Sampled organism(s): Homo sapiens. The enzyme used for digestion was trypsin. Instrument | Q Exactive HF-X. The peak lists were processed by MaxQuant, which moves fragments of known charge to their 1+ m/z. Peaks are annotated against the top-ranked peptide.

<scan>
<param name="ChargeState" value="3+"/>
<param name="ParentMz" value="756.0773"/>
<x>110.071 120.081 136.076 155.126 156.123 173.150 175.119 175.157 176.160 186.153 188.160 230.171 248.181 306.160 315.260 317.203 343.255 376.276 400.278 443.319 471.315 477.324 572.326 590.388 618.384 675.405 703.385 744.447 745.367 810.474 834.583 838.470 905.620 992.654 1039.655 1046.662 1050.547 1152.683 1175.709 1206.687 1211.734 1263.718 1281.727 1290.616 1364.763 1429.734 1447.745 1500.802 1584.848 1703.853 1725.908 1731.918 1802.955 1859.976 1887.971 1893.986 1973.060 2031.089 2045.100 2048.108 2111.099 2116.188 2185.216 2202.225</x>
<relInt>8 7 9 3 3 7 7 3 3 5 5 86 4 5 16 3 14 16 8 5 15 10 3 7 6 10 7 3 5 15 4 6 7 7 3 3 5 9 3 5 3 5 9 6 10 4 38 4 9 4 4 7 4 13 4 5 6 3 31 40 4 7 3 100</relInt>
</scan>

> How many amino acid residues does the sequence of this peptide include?
14 residues long.

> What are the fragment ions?
120.081 imm F, 136.076 imm Y, 230.171 tag ion, 315.260 a1, 343.255 b1, 376.276 y1, 400.278 b2, 443.319 a3, 471.315 b3, 477.324 y2, 590.388 a4, 618.384 b4, 675.405 b5, 810.474 a6, 834.583 y3, 838.470 b6, 905.620 y4, 992.654 y5, 1050.547 b8-CH4SO, 1152.683 y6, 1263.718 y7-H2O, 1281.727 y7, 1364.763 y8-CH4SO, 1584.848 y10-CH4SO, 1725.908 b12-CH4SO, 1731.918 y11-CH4SO, 1802.955 y12-CH4SO, 1859.976 y13-CH4SO

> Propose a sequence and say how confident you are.
(+229.16)-IGAFGYM(+15.99)EC(+57.02)SAK(+229.16)TK(+229.16) [99%]

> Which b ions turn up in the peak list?
b1, b2, b3, b4, b5 and b6.

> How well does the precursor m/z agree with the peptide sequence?
Theoretical m/z = 756.0775, thus error = -0.2 ppm.

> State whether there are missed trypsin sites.
Cleavage did not occur after K12; the total is 1.

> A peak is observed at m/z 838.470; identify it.
You are looking at b6 at m/z 838.470, which corresponds to the first 6 residues (IGAFGY), charge 1+.